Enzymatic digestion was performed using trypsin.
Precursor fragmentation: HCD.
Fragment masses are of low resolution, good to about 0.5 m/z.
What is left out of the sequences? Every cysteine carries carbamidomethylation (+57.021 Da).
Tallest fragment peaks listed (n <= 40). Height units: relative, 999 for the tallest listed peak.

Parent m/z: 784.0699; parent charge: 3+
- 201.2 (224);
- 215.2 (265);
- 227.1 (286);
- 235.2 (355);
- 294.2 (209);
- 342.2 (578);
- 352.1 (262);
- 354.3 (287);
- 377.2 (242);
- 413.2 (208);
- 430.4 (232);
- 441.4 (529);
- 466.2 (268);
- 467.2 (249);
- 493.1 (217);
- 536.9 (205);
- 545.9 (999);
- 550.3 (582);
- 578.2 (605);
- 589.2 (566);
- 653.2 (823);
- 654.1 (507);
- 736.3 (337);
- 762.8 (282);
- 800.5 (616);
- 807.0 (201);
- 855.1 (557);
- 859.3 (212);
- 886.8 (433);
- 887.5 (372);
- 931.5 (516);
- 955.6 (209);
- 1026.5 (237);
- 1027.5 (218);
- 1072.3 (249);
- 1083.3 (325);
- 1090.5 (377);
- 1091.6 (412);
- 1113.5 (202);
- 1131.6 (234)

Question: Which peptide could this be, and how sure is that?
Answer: LLDVHPQGAISFSGKFPDM(ox)FK [firm]

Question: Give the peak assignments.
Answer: y(5) (653.2); y(6) (800.5); b(5) (578.2); b(3) (342.2); y(3) or b(4) (441.4); b(9) (931.5); y(16)++ (886.8); b(2) (227.1); b(9)++ (466.2); y(9) (1072.3); b(10)-H2O (1026.5); b(11) (1131.6); y(8)++ (493.1); y(2) (294.2); y(17)++ or b(18)++ (955.6); a(4) (413.2); y(9)++ (536.9); b(11)-H2O (1113.5)

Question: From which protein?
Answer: Iron-uptake system-binding protein (feuA, P40409), residues 71 to 91.

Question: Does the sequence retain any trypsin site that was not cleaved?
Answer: It contains 1, located after K15.

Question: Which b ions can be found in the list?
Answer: b2, b3, b5, b9 and b11.

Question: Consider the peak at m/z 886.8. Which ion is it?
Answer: The peak at m/z 886.8 belongs to y(16)++, i.e. the last 16 residues (PQGAISFSGKFPDMFK), charge 2+.